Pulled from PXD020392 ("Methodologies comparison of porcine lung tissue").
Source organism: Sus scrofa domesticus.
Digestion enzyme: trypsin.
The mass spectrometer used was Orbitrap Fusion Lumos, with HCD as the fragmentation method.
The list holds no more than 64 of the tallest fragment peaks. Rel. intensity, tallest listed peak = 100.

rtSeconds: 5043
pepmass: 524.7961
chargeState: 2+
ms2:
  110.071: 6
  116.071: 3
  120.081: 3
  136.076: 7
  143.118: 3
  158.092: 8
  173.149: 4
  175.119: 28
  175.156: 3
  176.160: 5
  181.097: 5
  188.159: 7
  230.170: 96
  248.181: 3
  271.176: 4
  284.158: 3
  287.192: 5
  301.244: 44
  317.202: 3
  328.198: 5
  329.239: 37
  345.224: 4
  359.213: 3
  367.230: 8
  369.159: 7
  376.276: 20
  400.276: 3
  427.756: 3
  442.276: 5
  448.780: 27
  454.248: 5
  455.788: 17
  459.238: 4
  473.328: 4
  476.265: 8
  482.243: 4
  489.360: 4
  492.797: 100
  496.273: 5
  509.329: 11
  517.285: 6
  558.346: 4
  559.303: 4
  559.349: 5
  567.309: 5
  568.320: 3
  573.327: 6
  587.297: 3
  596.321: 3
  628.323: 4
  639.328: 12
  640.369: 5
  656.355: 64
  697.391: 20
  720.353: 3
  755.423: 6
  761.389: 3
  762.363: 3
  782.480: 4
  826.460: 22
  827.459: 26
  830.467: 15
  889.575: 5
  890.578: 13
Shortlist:
1. (+229.16)-VPM(+15.99)MGIR [secure]
Mods: a TMT 6/10/11-plex tag on the N-terminus and oxidation on M3; Formula: C42[13C]4H82N11[15N]O11S2; Calculated mass: 1047.5772 Da; Explained intensity: 59%; Residues whose order the peaks leave open: P2-M3
Interpreted peaks: y1-NH3 (158.092) | y1 (175.119) | cleaved tag (230.170) | y2-NH3 (271.176) | a1 (301.244) | y3-NH3 (328.198) | b1 (329.239) | y3 (345.224) | y4-NH3 (459.238) | y4 (476.265) | p-CH4SO++ (492.797) | b3-CH4SO (509.329) | y5-CH4SO (559.303) | b3 (573.327) | b4-CH4SO (640.369) | y6-CH4SO (656.355) | b5-CH4SO (697.391) | y6 (720.353) | b5 (761.389)